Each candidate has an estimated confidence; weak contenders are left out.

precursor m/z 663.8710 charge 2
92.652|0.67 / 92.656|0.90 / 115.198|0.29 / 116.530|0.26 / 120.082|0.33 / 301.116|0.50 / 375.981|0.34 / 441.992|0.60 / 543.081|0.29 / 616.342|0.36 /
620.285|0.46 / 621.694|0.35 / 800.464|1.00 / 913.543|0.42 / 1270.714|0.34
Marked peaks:
* 800.464 = y8
* 301.116 = b3
* 913.543 = y9
* 616.342 = y6
Leading candidate: EGNLLALAVEAAR
Est. probability: 90%
PTMs: none
Molecular formula: C57H99N17O19
Cleavages seen: 4 of 12
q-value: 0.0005
Source protein: Methylmalonyl-CoA mutase, mitochondrial (MMUT, A0A671UGK9)
Residues: 549-561

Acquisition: The sample is from Sparus aurata. Proteins were subjected to digestion with trypsin. Instrument for these spectra: Q Exactive.